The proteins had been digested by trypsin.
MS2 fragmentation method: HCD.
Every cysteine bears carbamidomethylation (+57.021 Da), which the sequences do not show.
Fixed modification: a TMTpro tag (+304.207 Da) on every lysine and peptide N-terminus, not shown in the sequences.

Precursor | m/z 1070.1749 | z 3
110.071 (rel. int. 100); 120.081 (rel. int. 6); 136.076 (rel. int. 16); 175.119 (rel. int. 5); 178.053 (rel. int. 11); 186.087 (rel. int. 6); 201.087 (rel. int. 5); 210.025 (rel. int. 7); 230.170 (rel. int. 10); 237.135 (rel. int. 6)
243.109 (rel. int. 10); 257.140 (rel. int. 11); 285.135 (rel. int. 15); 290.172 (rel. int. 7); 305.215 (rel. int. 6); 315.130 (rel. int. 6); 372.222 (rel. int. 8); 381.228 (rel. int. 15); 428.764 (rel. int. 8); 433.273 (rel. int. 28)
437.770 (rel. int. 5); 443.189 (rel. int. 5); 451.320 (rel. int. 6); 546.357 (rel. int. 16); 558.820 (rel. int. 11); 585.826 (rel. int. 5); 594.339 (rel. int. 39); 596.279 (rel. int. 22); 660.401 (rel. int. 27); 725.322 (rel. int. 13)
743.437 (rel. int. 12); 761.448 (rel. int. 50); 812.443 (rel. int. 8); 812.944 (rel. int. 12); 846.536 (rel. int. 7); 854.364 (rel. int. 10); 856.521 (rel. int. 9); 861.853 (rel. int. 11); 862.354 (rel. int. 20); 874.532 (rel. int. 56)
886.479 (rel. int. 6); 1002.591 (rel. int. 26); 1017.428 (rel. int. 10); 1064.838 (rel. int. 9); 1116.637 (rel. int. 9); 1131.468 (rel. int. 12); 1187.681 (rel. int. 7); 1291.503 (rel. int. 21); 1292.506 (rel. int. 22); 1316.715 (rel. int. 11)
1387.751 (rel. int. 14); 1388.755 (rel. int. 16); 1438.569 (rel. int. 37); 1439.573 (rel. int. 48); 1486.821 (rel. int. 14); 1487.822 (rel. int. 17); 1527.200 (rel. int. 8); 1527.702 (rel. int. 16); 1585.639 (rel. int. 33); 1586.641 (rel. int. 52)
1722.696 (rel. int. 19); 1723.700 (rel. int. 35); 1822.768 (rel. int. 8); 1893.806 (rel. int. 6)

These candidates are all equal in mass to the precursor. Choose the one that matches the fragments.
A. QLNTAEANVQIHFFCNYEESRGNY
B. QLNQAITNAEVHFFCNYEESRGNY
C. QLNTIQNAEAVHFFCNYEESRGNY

The answer is C, QLNTIQNAEAVHFFCNYEESRGNY.

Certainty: 0.99
Peak annotations: 110.071 [imm H] | 874.532 [b5] | 1586.641 [y12 13C] | 761.448 [b4] | 1439.573 [y11 13C] | 1438.569 [y11] | 1723.700 [y13 13C] | 1585.639 [y12] | 433.273 [b1] | 660.401 [b3] | 1002.591 [b6] | 1292.506 [y10 13C] | 596.279 [y5] | 1291.503 [y10] | 862.354 [y13^2 13C] | 1722.696 [y13] | 1487.822 [b11 13C] | 546.357 [b2] | 1388.755 [b10 13C] | 136.076 [imm Y] | 285.135 [int HF] | 1387.751 [b10] | 1486.821 [b11] | 725.322 [y6] | 1131.468 [y9] | 812.944 [b12^2 13C] | 743.437 [b4-H2O] | 1316.715 [b9] | 257.140 [int HF-CO] | 861.853 [y13^2] | 1017.428 [y8] | 243.109 [int QN] | 854.364 [y7] | 856.521 [b5-H2O] | 1116.637 [b7] | 812.443 [b12^2] | 846.536 [a5] | 1187.681 [b8] | 186.087 [int NA] | 305.215 [whole tag] | 120.081 [imm F] | 315.130 [int NAE] | 237.135 [int VH] | 201.087 [int AE] | 443.189 [int QNAE]